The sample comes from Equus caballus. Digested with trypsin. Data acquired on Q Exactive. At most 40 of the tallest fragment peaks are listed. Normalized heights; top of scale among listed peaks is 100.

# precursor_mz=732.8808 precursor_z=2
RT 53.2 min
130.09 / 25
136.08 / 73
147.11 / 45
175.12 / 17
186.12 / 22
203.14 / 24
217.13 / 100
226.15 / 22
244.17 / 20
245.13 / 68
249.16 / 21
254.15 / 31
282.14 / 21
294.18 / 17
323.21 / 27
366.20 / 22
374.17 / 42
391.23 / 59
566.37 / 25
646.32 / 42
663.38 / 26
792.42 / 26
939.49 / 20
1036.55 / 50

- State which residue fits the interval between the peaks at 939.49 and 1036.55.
  The gap amounts to 97.06; the matching residue is proline (P) at residue mass 97.05.

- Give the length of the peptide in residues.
  Residues: 13.

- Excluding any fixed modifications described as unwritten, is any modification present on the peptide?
  Modified: yes (cyclisation to pyroglutamate on the N-terminus).

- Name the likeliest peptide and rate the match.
  [-17.0265]-QAVFPFESGKPFK (near certain, 99%)

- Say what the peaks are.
    147.11 y1
  294.18 y2
  391.23 y3
  663.38 y6
  792.42 y7
  939.49 y8
  1036.55 y9
  282.14 b3
  130.09 y1-NH3
  254.15 a3
  374.17 int(PFE)
  646.32 int(PFESGK)

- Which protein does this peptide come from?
  Galectin (LGALS3, A0A3Q2GXQ7), residues 313 to 325 (shared; other genes: 1).

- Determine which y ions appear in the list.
  y1, y2, y3, y6, y7, y8 and y9.

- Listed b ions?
  b3.

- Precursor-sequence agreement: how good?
  The theoretical m/z is 732.8797, which gives an error of +1.5 ppm.